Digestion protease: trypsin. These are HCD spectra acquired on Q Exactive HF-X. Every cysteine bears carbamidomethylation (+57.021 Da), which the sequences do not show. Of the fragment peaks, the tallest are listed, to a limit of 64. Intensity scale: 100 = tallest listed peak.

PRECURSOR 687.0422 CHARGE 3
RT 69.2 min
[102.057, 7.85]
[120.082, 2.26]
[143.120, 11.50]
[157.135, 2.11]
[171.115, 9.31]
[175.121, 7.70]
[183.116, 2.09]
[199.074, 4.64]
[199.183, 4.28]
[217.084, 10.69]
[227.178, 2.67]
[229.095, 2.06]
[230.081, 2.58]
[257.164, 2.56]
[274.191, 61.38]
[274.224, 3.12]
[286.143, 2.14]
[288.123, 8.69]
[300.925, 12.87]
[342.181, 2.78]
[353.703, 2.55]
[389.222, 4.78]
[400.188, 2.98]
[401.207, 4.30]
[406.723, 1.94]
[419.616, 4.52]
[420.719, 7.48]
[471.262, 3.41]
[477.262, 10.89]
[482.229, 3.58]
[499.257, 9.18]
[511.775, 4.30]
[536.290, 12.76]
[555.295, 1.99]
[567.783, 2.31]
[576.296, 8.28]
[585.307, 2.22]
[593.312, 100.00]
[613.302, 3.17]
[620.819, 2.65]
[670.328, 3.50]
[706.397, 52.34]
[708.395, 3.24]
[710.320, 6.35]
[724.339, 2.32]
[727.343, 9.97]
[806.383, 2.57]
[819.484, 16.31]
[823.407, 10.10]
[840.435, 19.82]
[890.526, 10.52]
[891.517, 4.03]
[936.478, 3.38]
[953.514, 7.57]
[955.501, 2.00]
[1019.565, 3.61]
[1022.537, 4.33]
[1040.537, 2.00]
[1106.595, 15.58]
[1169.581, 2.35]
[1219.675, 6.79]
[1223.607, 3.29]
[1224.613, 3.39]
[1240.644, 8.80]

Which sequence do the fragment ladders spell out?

The precursor ion at m/z 687.0422 carries charge 3+, so its neutral mass is 2058.105 Da.

y series, C-terminal end first, starting from the mass of water plus a proton (19.018):
y1 175.121: +156.103 = R
y2 274.191: +99.070 = V
y3 389.222: +115.031 = D
y4 536.290: +147.068 = F
y5 593.312: +57.022 = G
y6 706.397: +113.085 = L/I
y7 819.484: +113.087 = L/I
y8 890.526: +71.042 = A
y9 1019.565: +129.039 = E
y10 1106.595: +87.030 = S
y11 1219.675: +113.080 = L/I
Remaining mass between the last y ion and MH+: 839.44 = a gap of unknown composition

Here is the b series, read from the N-terminus and starting from a proton (1.007):
b2 171.115: +170.108 = possibly A + V, or G + L/I
b3 286.143: +115.028 = D
b4 400.188: +114.045 = N
b5 499.257: +99.069 = V
b6 613.302: +114.045 = N
b7 727.343: +114.041 = N
b8 840.435: +113.092 = L/I
b9 953.514: +113.079 = L/I
b ion 1240.644: +287.130 = possibly M + R, or T + W

Putting the steps together: [170.108 Da]DNVNNLLSEALLGFDVR. This is not a full sequence. Any L could be I.

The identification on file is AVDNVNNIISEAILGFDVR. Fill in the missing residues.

AV accounts for the 170.108 gap (calc. 170.106).
Whole peptide: calculated 2058.075 Da, measured 2058.105.

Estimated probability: 0.99
Interpreted peaks:
102.057,imm(E)
120.082,imm(F)
143.120,a2
171.115,b2
175.121,y1
199.074,internal SE-H2O
199.183,internal II-CO
217.084,internal SE
227.178,internal II
229.095,internal NN
230.081,internal DN
257.164,y2-NH3
274.191,y2
286.143,b3
288.123,internal SEA
342.181,internal NNI
353.703,y6++
389.222,y3
400.188,b4
401.207,internal ISEA
471.262,a5
482.229,b5-NH3
499.257,b5
536.290,y4
585.307,a6
593.312,y5
613.302,b6
706.397,y6
710.320,b7-NH3
727.343,b7
819.484,y7
823.407,b8-NH3
840.435,b8
890.526,y8
953.514,b9
1019.565,y9
1022.537,b10-H2O
1106.595,y10
1219.675,y11
1223.607,b12-NH3
1224.613,b12-NH3 isotope
1240.644,b12